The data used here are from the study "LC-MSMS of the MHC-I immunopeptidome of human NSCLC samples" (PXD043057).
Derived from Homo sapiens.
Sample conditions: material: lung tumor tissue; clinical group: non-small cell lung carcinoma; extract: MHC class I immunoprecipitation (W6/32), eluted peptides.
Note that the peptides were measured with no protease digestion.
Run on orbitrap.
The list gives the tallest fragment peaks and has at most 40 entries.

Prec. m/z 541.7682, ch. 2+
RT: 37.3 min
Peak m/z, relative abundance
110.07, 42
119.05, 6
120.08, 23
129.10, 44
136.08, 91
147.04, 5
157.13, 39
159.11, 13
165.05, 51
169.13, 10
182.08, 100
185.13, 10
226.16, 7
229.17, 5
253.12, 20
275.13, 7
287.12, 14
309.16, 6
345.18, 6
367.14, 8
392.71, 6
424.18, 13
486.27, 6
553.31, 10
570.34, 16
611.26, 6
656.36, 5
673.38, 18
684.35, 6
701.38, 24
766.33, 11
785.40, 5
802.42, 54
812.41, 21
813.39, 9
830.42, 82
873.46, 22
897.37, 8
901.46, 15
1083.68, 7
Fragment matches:
ion	m/z
y1+	182.08
imm. Y	136.08
b7+	830.42
a7+	802.42
b6+	701.38
a8+	873.46
b7-H2O+	812.41
y2+	253.12
a6+	673.38
b5+	570.34
b8+	901.46
b5-NH3+	553.31
b7-NH3+	813.39
b6-NH3+	684.35
Putative peptide: QLRATMEAY [very strong]
Modifications: none
Matched intensity: 57%
Cleavages seen: 4 of 8
Protein match: Annexin A7 (ANXA7, P20073)
Protein positions: 375-383
Species: Homo sapiens